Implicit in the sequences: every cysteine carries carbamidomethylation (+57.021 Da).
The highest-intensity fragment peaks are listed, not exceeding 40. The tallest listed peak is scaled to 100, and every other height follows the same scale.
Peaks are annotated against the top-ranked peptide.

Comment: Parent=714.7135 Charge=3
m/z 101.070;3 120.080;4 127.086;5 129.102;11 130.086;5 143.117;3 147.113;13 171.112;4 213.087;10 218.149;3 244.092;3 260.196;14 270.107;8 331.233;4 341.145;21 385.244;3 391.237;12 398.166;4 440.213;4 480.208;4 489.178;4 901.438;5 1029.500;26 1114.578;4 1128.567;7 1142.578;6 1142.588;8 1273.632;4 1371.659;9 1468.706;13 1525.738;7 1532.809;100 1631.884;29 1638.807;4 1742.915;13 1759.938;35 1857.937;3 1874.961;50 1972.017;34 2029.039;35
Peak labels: 147.113 is y1 +K | 260.196 is y2 +L | 391.237 is y3 +M | 1532.809 is y12 | 1631.884 is y13 +V | 1759.938 is y14 +Q | 1874.961 is y15 +D | 1972.017 is y16 +P | 2029.039 is y17 +G | 171.112 is b2 +LG | 1638.807 is b14 | 129.102 is y1-H2O | 130.086 is y1-NH3 | 1742.915 is y14-NH3 | 1857.937 is y15-NH3 | 143.117 is a2 | 213.087 is internal PD | 244.092 is internal DQ | 270.107 is internal GPD | 341.145 is internal PDQ | 398.166 is internal GPDQ | 440.213 is internal PDQV | 101.070 is imm Q | 120.080 is imm F
Potential peptides:
1. LGPDQVPLREEFEQIMLK - 99%
Elemental formula: C96H156N24O29S | Mass error: -0.2 ppm | Bonds covered: 10 of 17 | Stretches of unproven order: P7-Q14

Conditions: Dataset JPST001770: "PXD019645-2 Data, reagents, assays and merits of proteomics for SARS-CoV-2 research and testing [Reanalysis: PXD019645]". Digestion protease: trypsin. Data acquired on Orbitrap Fusion Lumos.